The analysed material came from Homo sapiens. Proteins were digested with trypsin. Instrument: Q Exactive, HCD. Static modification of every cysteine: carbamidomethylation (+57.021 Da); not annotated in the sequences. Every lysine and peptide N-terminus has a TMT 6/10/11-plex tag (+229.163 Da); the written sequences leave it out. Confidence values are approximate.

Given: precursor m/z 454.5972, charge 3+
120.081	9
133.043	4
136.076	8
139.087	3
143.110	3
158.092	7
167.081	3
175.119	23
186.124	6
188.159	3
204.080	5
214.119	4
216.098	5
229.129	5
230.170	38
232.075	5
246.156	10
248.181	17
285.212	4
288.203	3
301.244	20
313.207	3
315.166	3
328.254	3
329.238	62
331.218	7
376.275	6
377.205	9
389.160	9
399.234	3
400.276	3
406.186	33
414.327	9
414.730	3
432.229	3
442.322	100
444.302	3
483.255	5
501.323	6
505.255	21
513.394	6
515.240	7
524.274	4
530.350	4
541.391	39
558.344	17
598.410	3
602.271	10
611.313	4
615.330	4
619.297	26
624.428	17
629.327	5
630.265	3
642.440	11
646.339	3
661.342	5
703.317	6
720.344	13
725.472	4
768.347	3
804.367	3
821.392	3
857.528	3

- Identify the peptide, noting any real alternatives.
    VLVTTNVCAR, 99%

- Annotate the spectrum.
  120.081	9 n/a
133.043	4 immonium C(cam)
136.076	8 n/a
139.087	3 n/a
143.110	3 n/a
158.092	7 y1-17
167.081	3 n/a
175.119	23 y1
186.124	6 int NV-28
188.159	3 n/a
204.080	5 int CA-28
214.119	4 int NV
216.098	5 int TN
229.129	5 y2-17
230.170	38 cleaved tag
232.075	5 int CA
246.156	10 y2
248.181	17 n/a
285.212	4 n/a
288.203	3 n/a
301.244	20 a1
313.207	3 n/a
315.166	3 int TNV
328.254	3 n/a
329.238	62 b1
331.218	7 n/a
376.275	6 n/a
377.205	9 n/a
389.160	9 y3-17
399.234	3 n/a
400.276	3 n/a
406.186	33 y3
414.327	9 a2
414.730	3 n/a
432.229	3 n/a
442.322	100 b2
444.302	3 n/a
483.255	5 n/a
501.323	6 n/a
505.255	21 y4
513.394	6 a3
515.240	7 n/a
524.274	4 n/a
530.350	4 n/a
541.391	39 b3
558.344	17 n/a
598.410	3 n/a
602.271	10 y5-17
611.313	4 n/a
615.330	4 n/a
619.297	26 y5
624.428	17 b4-18
629.327	5 n/a
630.265	3 n/a
642.440	11 b4
646.339	3 n/a
661.342	5 n/a
703.317	6 y6-17
720.344	13 y6
725.472	4 b5-18
768.347	3 n/a
804.367	3 y7-17
821.392	3 y7
857.528	3 b6

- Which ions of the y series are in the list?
  y1, y2, y3, y4, y5, y6 and y7.

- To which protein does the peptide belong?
  ATP-dependent RNA helicase DDX19A (DDX19A, Q9NUU7), residues 385 to 394; it is shared, with other genes numbering 1.

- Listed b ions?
  b1, b2, b3, b4 and b6.

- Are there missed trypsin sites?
  No missed cleavages.